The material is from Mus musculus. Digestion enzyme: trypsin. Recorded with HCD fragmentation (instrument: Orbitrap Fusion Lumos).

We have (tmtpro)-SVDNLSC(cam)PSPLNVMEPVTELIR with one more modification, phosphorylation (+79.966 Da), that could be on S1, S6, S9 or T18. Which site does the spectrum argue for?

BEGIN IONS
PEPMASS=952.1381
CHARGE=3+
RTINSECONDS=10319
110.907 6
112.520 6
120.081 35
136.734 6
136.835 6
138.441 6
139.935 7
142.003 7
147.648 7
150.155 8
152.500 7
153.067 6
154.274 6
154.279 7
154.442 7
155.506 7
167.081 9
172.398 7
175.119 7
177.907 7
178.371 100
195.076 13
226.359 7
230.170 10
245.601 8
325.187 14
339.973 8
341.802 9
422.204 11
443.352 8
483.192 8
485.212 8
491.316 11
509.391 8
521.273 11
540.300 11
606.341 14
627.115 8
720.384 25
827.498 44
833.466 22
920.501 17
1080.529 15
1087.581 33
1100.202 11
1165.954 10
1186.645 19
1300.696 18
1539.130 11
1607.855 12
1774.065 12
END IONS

The peptide is (tmtpro)-SVDNLSC(cam)PS(ph)PLNVMEPVTELIR; the site is S9. On the basis of b6 at 920.501 and b7 at 1080.529, the site that fits is S9, not S6. What is seen for b4 at 720.384, b5 at 833.466 and b6 at 920.501 fits S9 and does not fit S1. Placement on S9 fits y7 at 827.498, y9 at 1087.581 and y10 at 1186.645; placement on T18 does not.

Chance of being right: 99%
Peak annotations:
y7: 827.498
y9: 1087.581
b4: 720.384
b5: 833.466
y10: 1186.645
y11: 1300.696
b6: 920.501
b7: 1080.529
b3: 606.341
PLN internal: 325.187
b2: 491.316
PVTEL internal: 540.300
y1: 175.119